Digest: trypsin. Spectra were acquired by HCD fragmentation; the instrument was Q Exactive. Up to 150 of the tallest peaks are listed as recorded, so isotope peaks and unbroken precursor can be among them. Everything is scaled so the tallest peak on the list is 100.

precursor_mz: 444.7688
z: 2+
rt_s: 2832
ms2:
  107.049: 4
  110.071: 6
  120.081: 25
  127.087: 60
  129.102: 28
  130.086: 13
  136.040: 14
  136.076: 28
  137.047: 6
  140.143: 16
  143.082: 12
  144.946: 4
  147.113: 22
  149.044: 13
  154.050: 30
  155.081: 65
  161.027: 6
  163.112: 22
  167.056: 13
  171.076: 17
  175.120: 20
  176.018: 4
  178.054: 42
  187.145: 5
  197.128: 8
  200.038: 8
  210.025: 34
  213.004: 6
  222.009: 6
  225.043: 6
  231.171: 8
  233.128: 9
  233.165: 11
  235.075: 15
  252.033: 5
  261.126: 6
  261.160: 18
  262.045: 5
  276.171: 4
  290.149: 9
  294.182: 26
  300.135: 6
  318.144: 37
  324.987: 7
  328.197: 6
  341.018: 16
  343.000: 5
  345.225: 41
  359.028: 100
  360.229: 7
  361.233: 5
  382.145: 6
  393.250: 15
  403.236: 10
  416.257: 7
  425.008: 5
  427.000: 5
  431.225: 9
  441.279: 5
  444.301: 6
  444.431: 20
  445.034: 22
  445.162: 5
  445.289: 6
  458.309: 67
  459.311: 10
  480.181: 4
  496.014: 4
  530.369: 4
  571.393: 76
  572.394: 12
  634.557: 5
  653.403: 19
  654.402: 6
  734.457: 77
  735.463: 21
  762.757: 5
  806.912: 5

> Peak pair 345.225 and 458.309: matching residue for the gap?
The difference is 113.084, which corresponds to leucine or isoleucine (L/I), residue mass 113.084.

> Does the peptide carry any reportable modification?
None.

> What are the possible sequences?
* GPYLLGIR (confidence 99%)

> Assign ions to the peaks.
175.12 [y1]; 345.23 [y3]; 458.31 [y4]; 571.39 [y5]; 734.46 [y6]; 416.26 [y7 2+]; 155.08 [b2]; 318.14 [b3]; 431.23 [b4]; 328.20 [y3-NH3]; 441.28 [y4-NH3]; 300.14 [b3-H2O]; 127.09 [a2]; 290.15 [a3]; 403.24 [a4]; 136.08 [Imm-Y]; 459.31 [y4 iso1]; 572.39 [y5 iso1]; 735.46 [y6 iso1]